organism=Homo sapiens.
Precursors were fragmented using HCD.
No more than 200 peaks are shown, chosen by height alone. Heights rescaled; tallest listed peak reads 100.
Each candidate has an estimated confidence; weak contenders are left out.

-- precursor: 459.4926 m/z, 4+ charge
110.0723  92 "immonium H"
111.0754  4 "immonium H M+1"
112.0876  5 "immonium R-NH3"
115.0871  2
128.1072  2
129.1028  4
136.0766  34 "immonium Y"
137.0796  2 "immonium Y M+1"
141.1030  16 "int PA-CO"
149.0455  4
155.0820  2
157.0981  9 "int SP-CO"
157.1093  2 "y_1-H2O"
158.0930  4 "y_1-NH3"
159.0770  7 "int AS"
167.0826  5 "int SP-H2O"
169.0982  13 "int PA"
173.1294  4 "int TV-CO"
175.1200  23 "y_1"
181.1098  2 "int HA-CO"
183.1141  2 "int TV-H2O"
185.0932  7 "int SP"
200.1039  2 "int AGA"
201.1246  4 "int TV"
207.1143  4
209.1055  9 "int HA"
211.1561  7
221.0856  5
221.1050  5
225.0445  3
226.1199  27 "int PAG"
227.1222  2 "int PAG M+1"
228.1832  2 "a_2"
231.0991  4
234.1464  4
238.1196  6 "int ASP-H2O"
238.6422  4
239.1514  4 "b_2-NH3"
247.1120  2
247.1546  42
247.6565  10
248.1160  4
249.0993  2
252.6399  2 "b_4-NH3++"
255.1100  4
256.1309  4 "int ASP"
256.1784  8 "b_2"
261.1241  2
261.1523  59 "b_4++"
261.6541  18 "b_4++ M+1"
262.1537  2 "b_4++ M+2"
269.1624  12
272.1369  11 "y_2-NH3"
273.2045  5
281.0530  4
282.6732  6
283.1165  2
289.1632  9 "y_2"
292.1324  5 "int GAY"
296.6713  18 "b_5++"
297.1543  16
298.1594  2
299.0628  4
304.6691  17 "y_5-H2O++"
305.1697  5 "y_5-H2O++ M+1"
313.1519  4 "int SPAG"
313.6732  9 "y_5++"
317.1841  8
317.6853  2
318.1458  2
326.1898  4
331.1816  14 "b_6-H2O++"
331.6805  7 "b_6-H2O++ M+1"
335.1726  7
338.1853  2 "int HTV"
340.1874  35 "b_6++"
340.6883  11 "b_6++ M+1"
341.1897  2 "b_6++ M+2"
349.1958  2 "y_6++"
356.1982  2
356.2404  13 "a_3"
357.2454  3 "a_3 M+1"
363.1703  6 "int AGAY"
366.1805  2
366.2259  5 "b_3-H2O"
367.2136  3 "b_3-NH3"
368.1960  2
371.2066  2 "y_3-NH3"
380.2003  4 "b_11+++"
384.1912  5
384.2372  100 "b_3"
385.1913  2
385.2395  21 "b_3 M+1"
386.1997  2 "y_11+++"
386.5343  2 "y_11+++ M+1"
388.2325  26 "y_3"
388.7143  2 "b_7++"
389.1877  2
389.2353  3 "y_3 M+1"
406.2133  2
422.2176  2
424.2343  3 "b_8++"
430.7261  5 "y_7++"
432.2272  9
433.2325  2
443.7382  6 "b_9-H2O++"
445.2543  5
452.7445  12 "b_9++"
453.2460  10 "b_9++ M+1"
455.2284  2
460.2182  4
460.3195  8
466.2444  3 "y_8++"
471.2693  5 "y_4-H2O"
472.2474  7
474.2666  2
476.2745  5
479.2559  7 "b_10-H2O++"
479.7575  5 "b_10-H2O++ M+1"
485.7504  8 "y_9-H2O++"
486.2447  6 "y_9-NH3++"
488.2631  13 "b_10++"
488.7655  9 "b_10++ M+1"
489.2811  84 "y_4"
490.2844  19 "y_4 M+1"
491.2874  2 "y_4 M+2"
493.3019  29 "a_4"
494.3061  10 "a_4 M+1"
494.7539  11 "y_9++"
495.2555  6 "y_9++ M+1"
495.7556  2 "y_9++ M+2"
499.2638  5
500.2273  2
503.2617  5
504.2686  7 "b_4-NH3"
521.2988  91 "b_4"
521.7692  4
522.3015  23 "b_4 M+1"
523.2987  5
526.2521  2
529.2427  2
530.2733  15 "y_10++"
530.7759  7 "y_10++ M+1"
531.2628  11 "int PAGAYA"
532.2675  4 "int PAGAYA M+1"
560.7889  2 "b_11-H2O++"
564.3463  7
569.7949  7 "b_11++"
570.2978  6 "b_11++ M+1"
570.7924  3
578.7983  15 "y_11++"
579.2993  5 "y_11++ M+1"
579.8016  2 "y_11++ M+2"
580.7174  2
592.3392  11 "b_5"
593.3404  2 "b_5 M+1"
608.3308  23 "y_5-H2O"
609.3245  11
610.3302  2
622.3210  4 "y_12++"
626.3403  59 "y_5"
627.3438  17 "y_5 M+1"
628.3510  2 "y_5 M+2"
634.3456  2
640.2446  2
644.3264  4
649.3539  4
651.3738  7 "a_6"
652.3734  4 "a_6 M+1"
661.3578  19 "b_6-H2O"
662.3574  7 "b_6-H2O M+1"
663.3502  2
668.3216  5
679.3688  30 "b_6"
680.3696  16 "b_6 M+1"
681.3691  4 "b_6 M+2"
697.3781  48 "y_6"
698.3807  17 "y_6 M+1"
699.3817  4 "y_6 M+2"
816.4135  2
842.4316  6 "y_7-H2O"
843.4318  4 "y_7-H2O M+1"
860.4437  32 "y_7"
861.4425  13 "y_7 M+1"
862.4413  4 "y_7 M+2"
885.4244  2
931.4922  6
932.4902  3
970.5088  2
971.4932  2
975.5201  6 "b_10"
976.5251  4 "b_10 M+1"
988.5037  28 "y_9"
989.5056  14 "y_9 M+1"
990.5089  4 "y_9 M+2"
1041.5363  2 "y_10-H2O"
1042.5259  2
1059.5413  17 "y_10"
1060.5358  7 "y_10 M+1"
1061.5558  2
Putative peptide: RVQHASPAGAYAHTVNR
ID confidence: firm
Modifications: none | Elemental formula: C78H123N29O23 | Matched intensity: 82% | Protein: Alkaline phosphatase, germ cell type (ALPG, P10696) | Organism: Homo sapiens | Measured neutral mass: 1833.941 Da | Residues whose order the peaks leave open: R1-V2